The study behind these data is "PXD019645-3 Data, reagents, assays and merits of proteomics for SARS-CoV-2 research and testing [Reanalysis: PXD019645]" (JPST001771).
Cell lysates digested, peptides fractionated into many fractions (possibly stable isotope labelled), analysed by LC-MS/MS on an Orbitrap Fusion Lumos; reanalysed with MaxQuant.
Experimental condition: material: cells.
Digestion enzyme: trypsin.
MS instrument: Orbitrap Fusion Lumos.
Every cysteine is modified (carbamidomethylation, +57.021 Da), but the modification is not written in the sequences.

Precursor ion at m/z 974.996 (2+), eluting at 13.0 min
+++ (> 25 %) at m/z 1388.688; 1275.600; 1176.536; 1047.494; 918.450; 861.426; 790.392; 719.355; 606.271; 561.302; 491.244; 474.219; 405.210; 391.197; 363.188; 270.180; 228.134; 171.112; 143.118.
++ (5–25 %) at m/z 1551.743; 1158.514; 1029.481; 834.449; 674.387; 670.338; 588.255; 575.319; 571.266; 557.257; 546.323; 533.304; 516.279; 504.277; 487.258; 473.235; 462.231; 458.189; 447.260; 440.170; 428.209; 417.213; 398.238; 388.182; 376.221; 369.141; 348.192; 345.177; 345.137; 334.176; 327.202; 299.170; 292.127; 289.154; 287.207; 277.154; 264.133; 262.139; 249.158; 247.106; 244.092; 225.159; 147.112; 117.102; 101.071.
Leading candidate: AVVQYLVEEGAAIDQTDK
Chance of being right: 99%
Other possibilities: none in contention
PTMs: none
Formula: C85H137N21O31
Intensity explained: 84%
Bond coverage: 16 of 17
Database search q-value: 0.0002
Precursor neutral mass: 1947.977 Da
Peak labels: 606.271 y5, 228.134 int(VQ), 918.450 y9, 1275.600 y12, 1176.536 y11, 171.112 b2, 719.355 y6, 790.392 y7, 1047.494 y10, 491.244 y4, 474.219 y4-17, 143.118 a2, 1388.688 y13, 270.180 b3, 391.197 int(VQY), 561.302 b5, 363.188 y3, 861.426 y8, 405.210 int(QYL), 292.127 int(QY), 398.238 b4, 277.154 int(YL), 1551.743 y14, 473.235 y4-18, 1158.514 y11-18, 674.387 b6, 504.277 int(VQYL), 262.139 y2, 264.133 int(QY-28), 1029.481 y10-18, 588.255 y5-18, 244.092 int(DQ), 345.137 int(DQT), 101.071 imm. Q, 533.304 a5, 147.112 y1, 428.209 int(AIDQ), 376.221 int(YLV), 345.177 y3-18, 249.158 int(YL-28), 327.202 int(VVQ)